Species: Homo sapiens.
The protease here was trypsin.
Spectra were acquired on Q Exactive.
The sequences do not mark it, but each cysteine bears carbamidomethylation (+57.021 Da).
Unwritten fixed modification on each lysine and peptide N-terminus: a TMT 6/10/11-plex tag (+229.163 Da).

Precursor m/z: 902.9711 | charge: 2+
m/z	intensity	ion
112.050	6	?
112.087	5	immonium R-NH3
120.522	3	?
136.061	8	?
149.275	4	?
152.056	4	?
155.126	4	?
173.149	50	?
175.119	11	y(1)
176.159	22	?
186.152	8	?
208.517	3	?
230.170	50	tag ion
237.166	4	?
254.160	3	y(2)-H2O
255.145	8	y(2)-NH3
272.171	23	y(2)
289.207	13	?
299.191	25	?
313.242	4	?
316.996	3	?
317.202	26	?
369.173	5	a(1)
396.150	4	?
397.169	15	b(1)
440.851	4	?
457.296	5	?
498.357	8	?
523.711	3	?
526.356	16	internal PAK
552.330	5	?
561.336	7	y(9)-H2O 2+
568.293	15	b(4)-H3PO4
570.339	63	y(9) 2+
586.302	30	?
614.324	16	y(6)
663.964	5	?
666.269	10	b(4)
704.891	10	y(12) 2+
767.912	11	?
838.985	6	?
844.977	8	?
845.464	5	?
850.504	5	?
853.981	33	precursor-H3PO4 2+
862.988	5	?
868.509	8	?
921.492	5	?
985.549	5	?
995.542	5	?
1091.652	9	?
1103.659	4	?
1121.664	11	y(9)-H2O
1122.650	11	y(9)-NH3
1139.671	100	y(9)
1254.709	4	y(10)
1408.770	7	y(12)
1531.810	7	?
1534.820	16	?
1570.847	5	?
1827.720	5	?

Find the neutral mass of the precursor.
Multiplying (m/z − 1.00728) by 2 gives a neutral mass of 1803.928 Da.

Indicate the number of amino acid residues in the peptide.
13 amino acid residues.

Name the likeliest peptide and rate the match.
S[Phospho]PGDPAKPASSPR
Estimated probability: 99%